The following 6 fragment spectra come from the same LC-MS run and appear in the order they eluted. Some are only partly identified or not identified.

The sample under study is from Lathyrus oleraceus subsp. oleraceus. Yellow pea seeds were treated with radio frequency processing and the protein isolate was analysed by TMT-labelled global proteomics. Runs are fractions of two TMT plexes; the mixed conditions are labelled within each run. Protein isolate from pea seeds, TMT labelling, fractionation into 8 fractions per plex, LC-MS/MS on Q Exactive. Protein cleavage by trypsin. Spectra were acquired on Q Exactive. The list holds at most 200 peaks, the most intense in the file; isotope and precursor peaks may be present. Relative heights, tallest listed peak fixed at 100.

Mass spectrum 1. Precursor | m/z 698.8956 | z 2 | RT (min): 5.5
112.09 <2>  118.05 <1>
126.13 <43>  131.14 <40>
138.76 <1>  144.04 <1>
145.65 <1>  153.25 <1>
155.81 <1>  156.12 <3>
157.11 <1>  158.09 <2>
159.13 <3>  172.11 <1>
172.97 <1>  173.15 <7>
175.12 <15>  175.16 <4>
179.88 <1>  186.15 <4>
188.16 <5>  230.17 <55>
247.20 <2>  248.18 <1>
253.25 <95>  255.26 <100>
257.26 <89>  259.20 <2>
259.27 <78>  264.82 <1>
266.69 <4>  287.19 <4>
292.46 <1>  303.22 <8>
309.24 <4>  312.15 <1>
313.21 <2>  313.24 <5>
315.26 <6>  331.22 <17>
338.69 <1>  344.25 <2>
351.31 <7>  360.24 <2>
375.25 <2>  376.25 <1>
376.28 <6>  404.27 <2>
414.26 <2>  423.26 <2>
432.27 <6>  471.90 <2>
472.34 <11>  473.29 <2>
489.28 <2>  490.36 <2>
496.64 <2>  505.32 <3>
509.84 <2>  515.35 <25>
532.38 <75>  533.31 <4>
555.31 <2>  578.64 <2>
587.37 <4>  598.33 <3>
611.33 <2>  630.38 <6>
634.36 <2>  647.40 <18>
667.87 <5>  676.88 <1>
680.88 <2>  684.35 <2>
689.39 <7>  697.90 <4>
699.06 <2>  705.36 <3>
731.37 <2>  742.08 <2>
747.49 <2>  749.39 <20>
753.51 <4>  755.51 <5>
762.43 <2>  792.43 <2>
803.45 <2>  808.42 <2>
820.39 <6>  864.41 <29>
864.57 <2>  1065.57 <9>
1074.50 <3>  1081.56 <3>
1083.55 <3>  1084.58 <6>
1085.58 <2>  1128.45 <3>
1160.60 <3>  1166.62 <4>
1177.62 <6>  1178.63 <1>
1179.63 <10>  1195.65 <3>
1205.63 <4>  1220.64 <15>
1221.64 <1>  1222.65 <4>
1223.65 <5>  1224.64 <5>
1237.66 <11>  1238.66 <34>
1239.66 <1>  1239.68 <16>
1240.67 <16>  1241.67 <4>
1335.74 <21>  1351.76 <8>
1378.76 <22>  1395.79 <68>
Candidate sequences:
  [TMT6plex]-TTTTDDK[TMT6plex]R via the M+1 peak (99%)
Calculated mass: 1394.7771 Da
Bonds covered: 7 of 7
Observed mass: 1395.777 Da (M+1 peak)
Peak identities: 112.09 is immonium R-NH3 | 126.13 is reporter ion | 131.14 is reporter ion | 157.11 is y_1-H2O | 158.09 is y_1-NH3 | 175.12 is y_1 | 230.17 is tag ion | 303.22 is a_1 | 331.22 is b_1 | 404.27 is a_2 | 414.26 is b_2-H2O | 432.27 is b_2 | 505.32 is a_3 | 515.35 is y_2-NH3 | 532.38 is y_2 | 533.31 is b_3 | 611.33 is b_7^2+ | 630.38 is y_3-NH3 | 634.36 is b_4 | 647.40 is y_3 | 689.39 is precursor-H2O^2+ | 731.37 is b_5-H2O | 749.39 is b_5 | 762.43 is y_4 | 864.41 is b_6 | 1065.57 is y_7 | 1395.79 is precursor

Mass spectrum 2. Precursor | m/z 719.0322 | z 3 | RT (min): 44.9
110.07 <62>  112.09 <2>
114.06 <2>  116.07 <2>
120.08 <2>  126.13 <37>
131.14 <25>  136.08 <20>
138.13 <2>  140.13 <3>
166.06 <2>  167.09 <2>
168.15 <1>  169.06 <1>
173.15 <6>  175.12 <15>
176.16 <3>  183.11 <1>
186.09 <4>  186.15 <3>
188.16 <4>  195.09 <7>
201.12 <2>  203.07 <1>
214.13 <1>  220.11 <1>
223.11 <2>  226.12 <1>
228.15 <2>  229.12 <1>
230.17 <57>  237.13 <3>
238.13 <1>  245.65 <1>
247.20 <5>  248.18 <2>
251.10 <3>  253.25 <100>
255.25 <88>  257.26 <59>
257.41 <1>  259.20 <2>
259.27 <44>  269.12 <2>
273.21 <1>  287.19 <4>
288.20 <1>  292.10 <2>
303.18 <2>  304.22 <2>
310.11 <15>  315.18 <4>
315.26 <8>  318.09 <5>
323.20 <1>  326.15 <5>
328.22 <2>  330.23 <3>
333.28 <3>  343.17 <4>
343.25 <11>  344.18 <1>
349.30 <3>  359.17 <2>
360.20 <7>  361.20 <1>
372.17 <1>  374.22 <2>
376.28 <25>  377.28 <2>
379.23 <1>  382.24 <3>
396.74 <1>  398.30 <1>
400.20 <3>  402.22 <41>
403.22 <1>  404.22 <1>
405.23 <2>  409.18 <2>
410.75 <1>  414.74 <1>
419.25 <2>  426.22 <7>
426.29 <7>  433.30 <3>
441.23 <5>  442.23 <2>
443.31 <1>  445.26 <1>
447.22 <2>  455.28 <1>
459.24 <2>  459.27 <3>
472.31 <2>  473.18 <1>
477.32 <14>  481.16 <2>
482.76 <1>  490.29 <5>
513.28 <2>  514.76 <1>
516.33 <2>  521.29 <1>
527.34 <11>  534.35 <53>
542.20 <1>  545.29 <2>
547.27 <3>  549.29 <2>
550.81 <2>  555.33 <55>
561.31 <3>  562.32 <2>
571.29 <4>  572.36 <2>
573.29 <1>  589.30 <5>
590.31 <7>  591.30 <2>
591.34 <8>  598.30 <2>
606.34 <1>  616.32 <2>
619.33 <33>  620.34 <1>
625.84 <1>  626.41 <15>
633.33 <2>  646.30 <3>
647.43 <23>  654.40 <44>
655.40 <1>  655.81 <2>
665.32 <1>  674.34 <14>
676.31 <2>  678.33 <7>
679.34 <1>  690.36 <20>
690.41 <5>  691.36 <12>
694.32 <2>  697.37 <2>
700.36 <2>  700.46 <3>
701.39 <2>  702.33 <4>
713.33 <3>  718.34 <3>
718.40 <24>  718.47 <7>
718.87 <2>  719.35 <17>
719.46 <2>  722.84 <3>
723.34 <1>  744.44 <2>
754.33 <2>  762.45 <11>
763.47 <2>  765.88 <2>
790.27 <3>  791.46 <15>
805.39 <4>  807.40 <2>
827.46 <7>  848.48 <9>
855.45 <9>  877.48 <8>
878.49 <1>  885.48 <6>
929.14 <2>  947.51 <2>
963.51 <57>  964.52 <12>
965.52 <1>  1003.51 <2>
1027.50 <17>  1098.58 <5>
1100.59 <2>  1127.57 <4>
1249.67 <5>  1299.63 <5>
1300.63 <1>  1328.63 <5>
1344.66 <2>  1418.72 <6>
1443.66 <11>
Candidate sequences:
  [TMT6plex]-LM[Oxidation]EVHGDYSDDIGTK[TMT6plex] via the M+1 peak (99%)
Calculated mass: 2153.0716 Da
Bonds covered: 12 of 14
Observed mass: 2154.075 Da (M+1 peak)
Peak identities: 110.07 is immonium H | 126.13 is reporter ion | 131.14 is reporter ion | 136.08 is immonium Y | 230.17 is tag ion | 310.11 is internal HGD | 315.26 is a_1 | 318.09 is internal SDD | 343.25 is b_1 | 376.28 is y_1 | 377.28 is y_1 13C | 409.18 is internal VHGD | 426.29 is b_2-CH4SO | 473.18 is internal HGDY | 477.32 is y_2 | 481.16 is internal DYSD | 482.76 is y_7^2+ | 490.29 is b_2 | 516.33 is y_3-H2O | 534.35 is y_3 | 555.33 is b_3-CH4SO | 591.34 is a_3 | 619.33 is b_3 | 620.34 is b_3 13C | 647.43 is y_4 | 654.40 is b_4-CH4SO | 655.40 is b_4-CH4SO 13C | 697.37 is precursor-CH4SO^3+ | 744.44 is y_5-H2O | 754.33 is b_11^2+ | 762.45 is y_5 | 791.46 is b_5-CH4SO | 827.46 is a_5 | 848.48 is b_6-CH4SO | 855.45 is b_5 | 877.48 is y_6 | 878.49 is y_6 13C | 963.51 is b_7-CH4SO | 964.52 is b_7-CH4SO 13C | 965.52 is b_7-CH4SO 13C2 | 1027.50 is b_7 | 1127.57 is y_8 | 1299.63 is y_10 | 1300.63 is y_10 13C | 1328.63 is b_10-CH4SO | 1443.66 is b_11-CH4SO

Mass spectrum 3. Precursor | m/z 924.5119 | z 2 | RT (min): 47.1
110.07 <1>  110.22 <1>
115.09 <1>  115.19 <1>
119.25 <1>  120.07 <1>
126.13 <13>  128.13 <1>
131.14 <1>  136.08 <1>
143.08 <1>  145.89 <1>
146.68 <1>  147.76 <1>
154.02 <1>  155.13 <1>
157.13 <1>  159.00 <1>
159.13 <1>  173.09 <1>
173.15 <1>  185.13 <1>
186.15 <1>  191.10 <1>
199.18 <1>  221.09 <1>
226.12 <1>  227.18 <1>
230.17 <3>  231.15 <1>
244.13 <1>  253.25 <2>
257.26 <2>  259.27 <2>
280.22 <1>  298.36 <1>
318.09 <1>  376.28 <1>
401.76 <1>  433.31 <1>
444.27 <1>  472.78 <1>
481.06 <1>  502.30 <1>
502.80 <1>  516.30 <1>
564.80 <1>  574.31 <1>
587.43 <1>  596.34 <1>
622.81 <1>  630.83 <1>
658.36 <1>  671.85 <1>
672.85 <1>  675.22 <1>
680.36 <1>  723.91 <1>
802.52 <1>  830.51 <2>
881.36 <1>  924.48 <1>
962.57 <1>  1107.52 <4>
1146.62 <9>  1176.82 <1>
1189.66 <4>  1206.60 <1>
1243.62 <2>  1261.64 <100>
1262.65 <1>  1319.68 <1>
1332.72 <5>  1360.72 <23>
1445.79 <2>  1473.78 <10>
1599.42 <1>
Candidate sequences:
  [TMT6plex]-K[TMT6plex]NEGGSDDVIIAAT (90%)
Calculated mass: 1847.0042 Da
Bonds covered: 7 of 13
Observed mass: 1847.009 Da
Peak identities: 115.09 is internal AA-CO | 120.07 is y_1 | 126.13 is reporter ion | 128.13 is reporter ion | 131.14 is reporter ion | 143.08 is internal AA | 157.13 is internal IA-CO | 173.09 is y_2-H2O | 185.13 is internal IA | 191.10 is y_2 | 199.18 is internal II-CO | 227.18 is internal II | 230.17 is tag ion | 244.13 is y_3-H2O | 318.09 is internal SDD | 564.80 is b_7-H2O^2+ | 587.43 is b_1 | 622.81 is b_8-NH3^2+ | 671.85 is b_9-H2O^2+ | 802.52 is a_3 | 830.51 is b_3 | 1146.62 is b_7 | 1261.64 is b_8 | 1262.65 is b_8 13C | 1332.72 is a_9 | 1360.72 is b_9

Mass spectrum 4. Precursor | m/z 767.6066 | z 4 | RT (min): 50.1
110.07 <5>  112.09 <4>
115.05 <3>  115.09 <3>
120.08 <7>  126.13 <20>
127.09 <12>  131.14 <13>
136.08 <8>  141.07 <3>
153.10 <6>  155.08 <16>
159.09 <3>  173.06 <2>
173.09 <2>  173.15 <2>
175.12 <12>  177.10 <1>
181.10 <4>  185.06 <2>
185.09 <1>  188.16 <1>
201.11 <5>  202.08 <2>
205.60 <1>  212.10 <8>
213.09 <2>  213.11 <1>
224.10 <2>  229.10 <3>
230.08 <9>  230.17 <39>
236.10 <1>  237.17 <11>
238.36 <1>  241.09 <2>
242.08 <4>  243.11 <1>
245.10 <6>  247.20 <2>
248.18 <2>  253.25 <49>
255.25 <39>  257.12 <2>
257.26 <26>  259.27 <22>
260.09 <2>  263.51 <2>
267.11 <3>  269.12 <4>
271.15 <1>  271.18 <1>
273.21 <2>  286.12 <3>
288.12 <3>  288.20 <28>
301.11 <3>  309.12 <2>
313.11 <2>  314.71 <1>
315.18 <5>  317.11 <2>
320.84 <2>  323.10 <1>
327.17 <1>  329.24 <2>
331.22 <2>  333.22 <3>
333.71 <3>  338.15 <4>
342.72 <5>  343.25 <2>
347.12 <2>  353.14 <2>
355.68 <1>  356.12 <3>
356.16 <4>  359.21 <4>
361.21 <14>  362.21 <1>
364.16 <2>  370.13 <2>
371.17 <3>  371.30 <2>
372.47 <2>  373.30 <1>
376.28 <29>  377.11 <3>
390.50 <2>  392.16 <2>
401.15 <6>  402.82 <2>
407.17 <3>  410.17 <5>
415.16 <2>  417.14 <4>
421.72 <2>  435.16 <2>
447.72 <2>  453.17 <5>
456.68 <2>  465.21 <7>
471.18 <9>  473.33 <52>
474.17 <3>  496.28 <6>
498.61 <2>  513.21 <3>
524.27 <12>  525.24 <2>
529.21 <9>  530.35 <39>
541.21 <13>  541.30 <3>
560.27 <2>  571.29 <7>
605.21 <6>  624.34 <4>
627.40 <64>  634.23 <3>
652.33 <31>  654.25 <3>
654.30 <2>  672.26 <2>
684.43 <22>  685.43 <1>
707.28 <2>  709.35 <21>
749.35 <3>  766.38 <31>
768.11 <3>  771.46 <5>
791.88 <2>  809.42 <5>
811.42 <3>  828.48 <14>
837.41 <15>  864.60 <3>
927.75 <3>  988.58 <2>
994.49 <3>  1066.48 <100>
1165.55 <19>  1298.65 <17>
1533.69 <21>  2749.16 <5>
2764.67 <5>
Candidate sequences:
  [TMT6plex]-MYQGGAGGDVPM[Oxidation]GDGMPGGGSN[Deamidated]GSGPGPK[TMT6plex] (85%)
Calculated mass: 3066.3887 Da
Bonds covered: 15 of 28
Observed mass: 3066.397 Da
Peak identities: 115.05 is internal GG | 126.13 is reporter ion | 127.09 is internal PG-CO | 131.14 is reporter ion | 136.08 is immonium Y | 155.08 is internal PG | 173.06 is internal GD | 201.11 is internal MP-CO | 202.08 is internal GGS | 212.10 is internal PGG | 213.11 is internal PGG 13C | 229.10 is internal MP | 230.08 is internal GGD | 230.17 is tag ion | 237.17 is y_2^2+ | 242.08 is internal GSN[Deamidated]-H2O | 243.11 is internal QGG | 245.10 is internal PM[Oxidation] | 260.09 is internal GSN[Deamidated] | 269.12 is internal PGGG | 286.12 is internal GMP | 301.11 is internal AGGD | 317.11 is internal GGSN[Deamidated] | 333.22 is a_1 | 342.72 is y_5^2+ | 347.12 is internal SN[Deamidated]GS | 356.16 is internal PGGGS | 361.21 is b_1 | 362.21 is b_1 13C | 376.28 is y_1 | 377.11 is internal M[Oxidation]GDG | 401.15 is internal DGMP | 417.14 is internal PM[Oxidation]GD | 471.18 is internal PGGGSN[Deamidated] | 473.33 is y_2 | 474.17 is internal PM[Oxidation]GDG | 496.28 is a_2 | 524.27 is b_2 | 530.35 is y_3 | 605.21 is internal PM[Oxidation]GDGM | 624.34 is a_3 | 627.40 is y_4 | 652.33 is b_3 | 684.43 is y_5 | 685.43 is y_5 13C | 709.35 is b_4 | 749.35 is b_5-NH3 | 771.46 is y_6 | 809.42 is a_6 | 828.48 is y_7 | 837.41 is b_6 | 1066.48 is b_9 | 1165.55 is b_10 | 1298.65 is y_13

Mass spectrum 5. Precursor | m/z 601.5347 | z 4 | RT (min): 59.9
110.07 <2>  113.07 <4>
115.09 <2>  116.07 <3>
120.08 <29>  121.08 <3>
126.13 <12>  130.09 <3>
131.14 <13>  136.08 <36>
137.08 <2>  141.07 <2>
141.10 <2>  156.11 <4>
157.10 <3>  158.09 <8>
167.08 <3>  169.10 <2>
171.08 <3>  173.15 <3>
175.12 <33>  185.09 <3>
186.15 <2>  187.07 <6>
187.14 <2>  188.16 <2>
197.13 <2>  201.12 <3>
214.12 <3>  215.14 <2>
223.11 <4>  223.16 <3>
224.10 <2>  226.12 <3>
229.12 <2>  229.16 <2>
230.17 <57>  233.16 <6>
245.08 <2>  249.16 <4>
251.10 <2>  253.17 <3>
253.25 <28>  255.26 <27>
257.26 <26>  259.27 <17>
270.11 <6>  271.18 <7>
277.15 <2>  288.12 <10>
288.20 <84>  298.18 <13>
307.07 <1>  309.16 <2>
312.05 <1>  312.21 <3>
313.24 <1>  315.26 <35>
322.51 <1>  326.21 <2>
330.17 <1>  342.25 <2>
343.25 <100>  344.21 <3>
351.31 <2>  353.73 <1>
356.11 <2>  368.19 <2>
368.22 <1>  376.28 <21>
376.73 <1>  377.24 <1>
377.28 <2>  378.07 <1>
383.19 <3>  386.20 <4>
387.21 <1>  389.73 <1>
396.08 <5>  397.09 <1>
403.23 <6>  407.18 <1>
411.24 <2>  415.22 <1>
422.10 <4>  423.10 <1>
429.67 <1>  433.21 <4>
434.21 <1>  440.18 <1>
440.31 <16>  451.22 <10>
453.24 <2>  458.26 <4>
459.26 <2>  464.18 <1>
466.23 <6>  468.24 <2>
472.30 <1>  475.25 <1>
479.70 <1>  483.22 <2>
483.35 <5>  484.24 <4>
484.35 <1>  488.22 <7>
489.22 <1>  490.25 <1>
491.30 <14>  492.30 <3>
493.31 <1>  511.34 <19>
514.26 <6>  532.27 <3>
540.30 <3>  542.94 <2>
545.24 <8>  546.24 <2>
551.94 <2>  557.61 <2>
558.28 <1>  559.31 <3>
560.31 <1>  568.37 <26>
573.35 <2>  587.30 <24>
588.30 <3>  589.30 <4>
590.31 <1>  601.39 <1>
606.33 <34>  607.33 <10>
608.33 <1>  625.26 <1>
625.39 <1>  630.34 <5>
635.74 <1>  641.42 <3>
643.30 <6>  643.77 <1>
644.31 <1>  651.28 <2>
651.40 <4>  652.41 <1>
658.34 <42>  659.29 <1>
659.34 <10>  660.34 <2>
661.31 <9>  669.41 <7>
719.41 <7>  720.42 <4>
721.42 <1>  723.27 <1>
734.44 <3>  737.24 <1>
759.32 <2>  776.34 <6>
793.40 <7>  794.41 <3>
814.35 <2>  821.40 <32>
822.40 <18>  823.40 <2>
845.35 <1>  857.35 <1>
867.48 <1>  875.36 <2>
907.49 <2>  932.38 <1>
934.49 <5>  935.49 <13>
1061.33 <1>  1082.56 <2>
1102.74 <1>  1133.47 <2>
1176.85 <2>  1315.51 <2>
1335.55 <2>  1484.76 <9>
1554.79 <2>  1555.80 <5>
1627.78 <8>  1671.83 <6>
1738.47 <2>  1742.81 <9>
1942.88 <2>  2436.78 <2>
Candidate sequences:
  [TMT6plex]-IPAGTTSYLVNQDDEEDLR + a calcium ion in place of two protons (+37.947 Da) (site open) (45%)
  [TMT6plex]-LPAGTTSYLVNQDDEEDLR, carrying a calcium ion in place of two protons (+37.947 Da) at an undetermined site (45%)
I/L variants: identical fragment masses.
Observed mass: 2402.110 Da
Peak identities for the first candidate: 126.13 is reporter ion | 131.14 is reporter ion | 136.08 is immonium Y | 137.08 is immonium Y 13C | 141.10 is internal PA-CO | 158.09 is y_1-NH3 | 169.10 is internal PA | 175.12 is y_1 | 201.12 is internal DL-CO | 214.12 is internal VN | 223.11 is internal SY-CO | 226.12 is internal PAG | 229.12 is internal DL | 230.17 is tag ion | 245.08 is internal DE | 249.16 is internal YL-CO | 251.10 is internal SY | 271.18 is y_2-NH3 | 277.15 is internal YL | 288.20 is y_2 | 315.26 is a_1 | 343.25 is b_1 | 386.20 is y_3-NH3 | 387.21 is y_3-NH3 13C | 396.08 is internal NQD[Cation:Ca] | 397.09 is internal NQD[Cation:Ca] 13C | 403.23 is y_3 | 440.31 is b_2 | 483.35 is a_3 | 484.35 is a_3 13C | 511.34 is b_3 | 514.26 is y_4-H2O | 532.27 is y_4 | 568.37 is b_4 | 641.42 is a_5 | 643.30 is y_5-H2O | 644.31 is y_5-H2O 13C | 651.40 is b_5-H2O | 652.41 is b_5-H2O 13C | 661.31 is y_5 | 669.41 is b_5 | 759.32 is y_6-NH3 | 776.34 is y_6 | 1627.78 is b_13 | 1742.81 is b_14

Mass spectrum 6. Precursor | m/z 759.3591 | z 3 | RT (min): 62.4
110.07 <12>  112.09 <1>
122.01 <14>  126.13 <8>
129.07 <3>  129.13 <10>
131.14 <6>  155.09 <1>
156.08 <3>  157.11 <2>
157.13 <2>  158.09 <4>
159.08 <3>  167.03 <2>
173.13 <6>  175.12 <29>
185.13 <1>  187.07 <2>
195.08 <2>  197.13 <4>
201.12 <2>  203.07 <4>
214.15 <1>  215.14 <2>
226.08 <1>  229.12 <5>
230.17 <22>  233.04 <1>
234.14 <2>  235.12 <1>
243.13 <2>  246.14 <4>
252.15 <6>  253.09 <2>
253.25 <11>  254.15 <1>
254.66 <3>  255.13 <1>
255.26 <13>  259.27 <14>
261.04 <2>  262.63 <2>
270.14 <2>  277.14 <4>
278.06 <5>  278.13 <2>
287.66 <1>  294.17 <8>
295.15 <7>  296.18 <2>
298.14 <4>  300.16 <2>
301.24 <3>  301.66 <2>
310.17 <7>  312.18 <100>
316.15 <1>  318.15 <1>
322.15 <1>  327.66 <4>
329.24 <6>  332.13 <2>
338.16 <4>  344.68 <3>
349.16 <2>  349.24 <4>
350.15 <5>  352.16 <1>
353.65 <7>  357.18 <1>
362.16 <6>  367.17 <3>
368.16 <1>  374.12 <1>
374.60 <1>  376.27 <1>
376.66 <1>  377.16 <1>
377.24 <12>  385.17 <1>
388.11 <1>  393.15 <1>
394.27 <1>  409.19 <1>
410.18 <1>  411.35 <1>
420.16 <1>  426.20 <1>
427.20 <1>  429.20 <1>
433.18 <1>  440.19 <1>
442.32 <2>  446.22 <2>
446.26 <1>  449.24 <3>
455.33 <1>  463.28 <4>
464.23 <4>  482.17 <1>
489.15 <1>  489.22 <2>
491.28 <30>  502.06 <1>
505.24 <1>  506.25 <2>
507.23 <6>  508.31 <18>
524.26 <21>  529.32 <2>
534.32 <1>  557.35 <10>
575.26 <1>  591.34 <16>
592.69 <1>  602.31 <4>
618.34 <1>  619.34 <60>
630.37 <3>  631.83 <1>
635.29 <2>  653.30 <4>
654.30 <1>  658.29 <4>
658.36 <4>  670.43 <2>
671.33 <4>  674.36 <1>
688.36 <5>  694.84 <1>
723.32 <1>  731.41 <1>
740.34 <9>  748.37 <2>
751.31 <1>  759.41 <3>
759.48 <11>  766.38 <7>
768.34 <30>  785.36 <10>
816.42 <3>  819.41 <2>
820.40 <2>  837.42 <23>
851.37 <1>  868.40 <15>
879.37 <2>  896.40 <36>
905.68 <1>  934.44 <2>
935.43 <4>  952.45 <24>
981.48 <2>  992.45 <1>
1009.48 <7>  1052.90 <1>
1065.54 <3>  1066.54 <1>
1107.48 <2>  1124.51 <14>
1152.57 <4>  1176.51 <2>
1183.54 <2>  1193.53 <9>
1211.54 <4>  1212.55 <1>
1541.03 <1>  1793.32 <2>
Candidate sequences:
  [+229.1629]-FNQC[+45.9877]QLDSIN[+0.9840]ALEPDHR (90%)
Observed mass: 2275.055 Da
Peak identities: 110.07 is immonium H | 112.09 is immonium R-NH3 | 126.13 is reporter ion | 129.13 is reporter ion | 131.14 is reporter ion | 157.11 is y_1-H2O | 157.13 is internal AL-CO | 158.09 is y_1-NH3 | 159.08 is internal N[+0.9840]A-CO | 173.13 is internal SI-CO | 175.12 is y_1 | 185.13 is internal AL | 187.07 is internal N[+0.9840]A | 201.12 is internal SI | 203.07 is internal DS | 215.14 is internal LE-CO | 229.12 is internal LD | 230.17 is tag ion | 243.13 is internal LE | 253.09 is internal DH | 262.63 is y_4^2+ | 278.06 is internal QC[+45.9877] | 294.17 is y_2-H2O | 295.15 is y_2-NH3 | 298.14 is internal LDS-H2O | 300.16 is internal IN[+0.9840]A | 312.18 is y_2 | 316.15 is internal LDS | 318.15 is y_5-H2O^2+ | 349.24 is a_1 | 350.15 is internal PDH | 357.18 is internal QLD | 377.24 is b_1 | 409.19 is y_3-H2O | 410.18 is y_3-NH3 | 429.20 is internal N[+0.9840]ALE | 463.28 is a_2 | 491.28 is b_2 | 506.25 is y_4-H2O | 507.23 is y_4-NH3 | 524.26 is y_4 | 591.34 is a_3 | 602.31 is b_3-NH3 | 619.34 is b_3 | 635.29 is y_5-H2O | 653.30 is y_5 | 654.30 is y_5 13C | 740.34 is a_4 | 748.37 is y_6-H2O | 751.31 is b_4-NH3 | 766.38 is y_6 | 768.34 is b_4 | 819.41 is y_7-H2O | 837.42 is y_7 | 868.40 is a_5 | 879.37 is b_5-NH3 | 896.40 is b_5 | 934.44 is y_8-H2O | 935.43 is y_8-NH3 | 952.45 is y_8 | 981.48 is a_6 | 992.45 is b_6-NH3 | 1009.48 is b_6 | 1065.54 is y_9 | 1066.54 is y_9 13C | 1107.48 is b_7-NH3 | 1124.51 is b_7 | 1152.57 is y_10 | 1183.54 is a_8 | 1193.53 is b_8-H2O | 1211.54 is b_8 | 1212.55 is b_8 13C